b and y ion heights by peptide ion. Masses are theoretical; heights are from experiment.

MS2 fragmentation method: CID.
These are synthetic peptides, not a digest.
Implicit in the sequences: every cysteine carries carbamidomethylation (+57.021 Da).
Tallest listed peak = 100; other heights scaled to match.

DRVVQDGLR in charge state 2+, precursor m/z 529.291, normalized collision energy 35
BEGIN PEAKS
- 883.463 6 [b8]
- 786.447 9 [y7]
- 770.379 3 [b7]
- 713.358 51 [b6]
- 687.378 7 [y6]
- 598.331 12 [b5]
- 588.310 4 [y5]
- 471.778 100 [y8(2+)]
- 470.272 3 [b4]
- 460.251 3 [y4]
- 442.235 2 [b8(2+)]
- 345.224 55 [y3]
- 272.135 3 [b2]
- 175.119 6 [y1]
END PEAKS

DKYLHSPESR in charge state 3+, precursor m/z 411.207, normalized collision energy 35
BEGIN PEAKS
- 744.367 3 [b6]
- 712.337 1 [y6]
- 657.336 9 [b5]
- 575.278 23 [y5]
- 558.793 2 [y9(2+)]
- 520.277 2 [b4]
- 494.746 51 [y8(2+)]
- 488.246 50 [y4]
- 485.735 47 [b8(2+)]
- 391.194 9 [y3]
- 372.687 100 [b6(2+)]
- 356.672 14 [y6(2+)]
- 329.171 28 [b5(2+)]
- 288.143 20 [y5(2+)]
- 262.151 18 [y2]
- 244.129 24 [b2]
END PEAKS

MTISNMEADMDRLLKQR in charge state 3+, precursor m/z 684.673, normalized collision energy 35
BEGIN PEAKS
- 960.985 35 [y16(2+)]
- 939.450 2 [b16(2+)]
- 910.461 100 [y15(2+)]
- 853.919 74 [y14(2+)]
- 810.403 19 [y13(2+)]
- 753.382 9 [y12(2+)]
- 678.295 1 [b6]
- 657.441 4 [y5]
- 623.340 7 [y10(2+)]
- 587.822 3 [y9(2+)]
- 530.308 3 [y8(2+)]
- 433.212 2 [b4]
- 233.095 4 [b2]
END PEAKS

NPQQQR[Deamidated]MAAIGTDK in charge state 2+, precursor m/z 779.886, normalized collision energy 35
BEGIN PEAKS
- 1412.659 4 [b13]
- 1347.669 4 [y12]
- 1297.632 2 [b12]
- 1219.610 25 [y11]
- 1196.584 3 [b11]
- 1139.563 35 [b10]
- 1091.551 23 [y10]
- 1026.479 14 [b9]
- 963.493 17 [y9]
- 955.441 11 [b8]
- 884.404 7 [b7]
- 806.408 37 [y8]
- 753.364 10 [b6]
- 722.864 100 [y13(2+)]
- 675.367 29 [y7]
- 674.338 36 [y12(2+)]
- 649.320 1 [b12(2+)]
- 604.330 29 [y6]
- 598.796 1 [b11(2+)]
- 596.279 12 [b5]
- 546.279 1 [y10(2+)]
- 533.293 29 [y5]
- 482.250 2 [y9(2+)]
- 468.220 8 [b4]
- 420.209 60 [y4]
- 363.187 4 [y3]
- 340.162 7 [b3]
- 262.140 4 [y2]
END PEAKS

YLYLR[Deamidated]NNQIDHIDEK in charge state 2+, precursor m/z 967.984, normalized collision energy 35
BEGIN PEAKS
- 1788.855 2 [b14]
- 1771.897 2 [y14]
- 1659.812 27 [b13]
- 1544.786 10 [b12]
- 1495.750 3 [y12]
- 1431.702 7 [b11]
- 1382.666 8 [y11]
- 1294.643 9 [b10]
- 1225.581 100 [y10]
- 1179.616 4 [b9]
- 1111.538 15 [y9]
- 1066.532 2 [b8]
- 997.495 5 [y8]
- 938.473 58 [b7]
- 894.931 11 [b14(2+)]
- 886.452 3 [y14(2+)]
- 869.436 14 [y7]
- 830.410 25 [b13(2+)]
- 824.430 2 [b6]
- 756.352 31 [y6]
- 748.379 12 [y12(2+)]
- 710.387 2 [b5]
- 691.837 3 [y11(2+)]
- 641.325 44 [y5]
- 613.294 3 [y10(2+)]
- 553.302 20 [b4]
- 504.266 9 [y4]
- 440.218 24 [b3]
- 391.182 19 [y3]
- 277.155 3 [b2]
- 276.155 6 [y2]
END PEAKS

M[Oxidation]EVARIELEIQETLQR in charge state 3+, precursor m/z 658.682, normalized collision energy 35
BEGIN PEAKS
- 1328.688 1 [b11]
- 1200.629 12 [b10]
- 1129.621 2 [y9]
- 1087.545 40 [b9]
- 1016.537 5 [y8]
- 958.503 11 [b8]
- 914.002 1 [y15(2+)]
- 900.464 26 [b15(2+)]
- 887.495 17 [y7]
- 849.481 18 [y14(2+)]
- 845.419 11 [b7]
- 836.435 12 [b14(2+)]
- 799.947 16 [y13(2+)]
- 779.893 33 [b13(2+)]
- 774.410 73 [y6]
- 764.428 3 [y12(2+)]
- 729.369 23 [b12(2+)]
- 716.376 5 [b6]
- 664.848 7 [b11(2+)]
- 646.352 75 [y5]
- 603.292 2 [b5]
- 600.818 72 [b10(2+)]
- 565.314 4 [y9(2+)]
- 544.276 100 [b9(2+)]
- 517.309 38 [y4]
- 508.772 2 [y8(2+)]
- 479.755 11 [b8(2+)]
- 447.191 2 [b4]
- 444.251 15 [y7(2+)]
- 423.213 6 [b7(2+)]
- 416.262 26 [y3]
- 387.709 7 [y6(2+)]
- 376.154 8 [b3]
- 358.692 1 [b6(2+)]
- 303.178 16 [y2]
- 277.085 4 [b2]
- 259.158 3 [y4(2+)]
END PEAKS